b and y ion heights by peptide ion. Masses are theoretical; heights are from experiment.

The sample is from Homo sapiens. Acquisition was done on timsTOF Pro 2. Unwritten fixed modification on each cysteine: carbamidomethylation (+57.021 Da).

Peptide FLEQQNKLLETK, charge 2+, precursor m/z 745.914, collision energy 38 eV
248.160 76 y2
261.160 46 b2
377.203 79 y3
390.202 68 b3
490.287 62 y4
518.261 14 b4
603.371 41 y5
646.320 100 b5
845.509 72 y7
973.568 45 y8
1001.541 51 b8
1101.626 28 y9
1114.625 15 b9
1230.669 62 y10
1243.668 31 b10

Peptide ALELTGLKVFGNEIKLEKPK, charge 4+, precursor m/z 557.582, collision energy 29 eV
185.128 32 b2
244.166 49 y2
314.171 21 b3
371.745 36 y6²⁺
372.261 59 y3
428.287 39 y7²⁺
492.808 31 y8²⁺
501.303 44 y4
549.830 21 y9²⁺
578.340 18 y10²⁺
614.387 100 y5
651.874 47 y11²⁺
698.408 31 b7
701.409 43 y12²⁺
742.482 72 y6
743.419 16 b14²⁺
765.456 57 y13²⁺
807.467 24 b15²⁺
850.509 34 y15²⁺
855.566 8 y7
901.033 78 y16²⁺
928.530 15 b17²⁺
957.575 24 y17²⁺
984.609 15 y8
1022.096 21 y18²⁺
1155.673 27 y10
1302.742 17 y11
1401.810 7 y12

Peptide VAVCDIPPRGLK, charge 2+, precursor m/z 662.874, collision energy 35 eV
270.181 26 b3
430.212 30 b4
473.319 33 y4
545.239 68 b5
570.372 26 y5
667.425 100 y6
780.509 73 y7
895.536 12 y8
1008.530 57 b9
1055.567 46 y9
1065.551 26 b10
1154.635 12 y10
1225.672 12 y11

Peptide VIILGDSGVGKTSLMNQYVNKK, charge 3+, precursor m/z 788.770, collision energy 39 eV
213.160 100 b2
275.208 53 y2
326.244 33 b3
389.251 33 y3
488.319 57 y4
496.349 62 b5
512.766 84 y8²⁺
611.376 32 b6
651.382 32 y5
663.348 66 y11²⁺
727.395 28 y12²⁺
755.906 20 y13²⁺
877.467 30 y16²⁺
893.484 28 y7
934.980 33 y17²⁺
963.491 100 y18²⁺
1020.033 67 y19²⁺
1024.524 32 y8
1076.575 54 y20²⁺
1109.599 36 b21²⁺
1137.609 16 y9
1224.641 38 y10
1227.694 30 b13
1325.688 34 y11
1510.805 38 y13

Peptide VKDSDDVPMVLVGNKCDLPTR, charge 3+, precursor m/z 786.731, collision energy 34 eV
430.230 53 b4
486.303 30 y4
502.253 100 y8²⁺
759.352 82 b7
1060.520 29 y9
1066.012 79 y19²⁺

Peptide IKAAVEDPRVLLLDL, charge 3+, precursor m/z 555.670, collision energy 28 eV
247.129 70 y2
313.223 28 b3
384.261 14 b4
483.329 18 b5
527.319 51 y9²⁺
540.314 37 b10²⁺
596.856 100 b11²⁺
653.398 63 b12²⁺
727.398 15 b7
767.454 17 b14²⁺
938.603 21 y8
1305.789 62 b12